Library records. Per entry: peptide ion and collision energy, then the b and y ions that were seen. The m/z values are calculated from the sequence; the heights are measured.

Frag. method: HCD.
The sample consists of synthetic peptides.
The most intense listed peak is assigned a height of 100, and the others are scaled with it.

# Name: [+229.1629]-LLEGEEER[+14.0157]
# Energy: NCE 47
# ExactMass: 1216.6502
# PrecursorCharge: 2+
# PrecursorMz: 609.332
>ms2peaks
189.135: 100 <y1>
318.177: 31 <y2>
343.254: 55 <b1>
447.220: 12 <y3>
456.338: 24 <b2>
576.262: 2 <y4>
585.381: 18 <b3>
633.284: 18 <y5>
642.402: 20 <b4>
762.326: 5 <y6>
771.445: 17 <b5>
875.411: 6 <y7>
900.488: 5 <b6>
END

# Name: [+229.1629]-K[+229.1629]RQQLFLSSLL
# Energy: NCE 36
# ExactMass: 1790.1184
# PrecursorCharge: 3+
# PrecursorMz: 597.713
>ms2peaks
132.102: 29 <y1>
245.186: 15 <y2>
332.218: 1 <y3>
436.298: 2 <b3^2>
500.327: 7 <b4^2>
556.869: 11 <b5^2>
630.403: 45 <b6^2>
686.945: 36 <b7^2>
730.461: 61 <b8^2>
773.977: 100 <b9^2>
830.519: 10 <b10^2>
END

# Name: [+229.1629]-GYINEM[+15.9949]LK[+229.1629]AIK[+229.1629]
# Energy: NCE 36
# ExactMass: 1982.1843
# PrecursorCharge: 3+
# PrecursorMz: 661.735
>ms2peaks
287.192: 32 <b1>
376.276: 100 <y1>
450.255: 55 <b2>
459.331: 34 <y4^2>
489.360: 42 <y2>
515.873: 32 <y5^2>
560.397: 68 <y3>
563.339: 37 <b3>
589.391: 11 <y6^2>
653.912: 3 <y7^2>
677.382: 32 <b4>
710.934: 5 <y8^2>
712.405: 13 <b8^2>
747.923: 11 <b9^2>
767.476: 5 <y9^2>
804.465: 11 <b10^2>
806.425: 42 <b5>
849.007: 3 <y10^2>
917.655: 11 <y4>
953.460: 5 <b6>
1030.739: 5 <y5>
1533.944: 3 <y9>
END

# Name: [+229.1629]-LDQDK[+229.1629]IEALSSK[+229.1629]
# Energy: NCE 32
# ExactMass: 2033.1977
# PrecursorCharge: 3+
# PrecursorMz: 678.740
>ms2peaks
343.254: 10 <b1>
376.276: 10 <y1>
458.281: 38 <b2>
463.308: 10 <y2>
529.816: 17 <b5^2>
550.340: 31 <y3>
586.358: 28 <b6^2>
650.879: 55 <b7^2>
663.424: 21 <y4>
667.426: 100 <y8^2>
686.398: 38 <b8^2>
701.367: 52 <b4>
724.940: 7 <y9^2>
734.461: 28 <y5>
742.940: 34 <b9^2>
786.456: 10 <b10^2>
788.969: 52 <y10^2>
829.972: 7 <b11^2>
846.483: 24 <y11^2>
863.504: 21 <y6>
976.588: 7 <y7>
END

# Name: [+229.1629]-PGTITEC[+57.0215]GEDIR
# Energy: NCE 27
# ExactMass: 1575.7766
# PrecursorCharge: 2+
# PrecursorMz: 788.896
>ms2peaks
175.119: 7 <y1>
288.203: 100 <y2>
384.244: 2 <b2>
403.230: 3 <y3>
485.292: 4 <b3>
589.294: 1 <y5>
598.376: 5 <b4>
699.424: 2 <b5>
749.325: 4 <y6>
828.466: 6 <b6>
979.415: 3 <y8>
988.497: 2 <b7>
1092.499: 1 <y9>
1174.561: 2 <b9>
1193.547: 1 <y10>
1250.568: 1 <y11>
1289.588: 35 <b10>
1402.672: 2 <b11>
END

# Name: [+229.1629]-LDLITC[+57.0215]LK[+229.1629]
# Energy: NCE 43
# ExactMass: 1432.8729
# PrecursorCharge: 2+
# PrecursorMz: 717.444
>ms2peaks
343.254: 28 <b1>
376.276: 63 <y1>
458.281: 100 <b2>
489.360: 13 <y2>
571.365: 47 <b3>
649.390: 18 <y3>
684.449: 21 <b4>
750.438: 24 <y4>
785.497: 12 <b5>
863.522: 11 <y5>
945.528: 9 <b6>
1091.633: 9 <y7>
END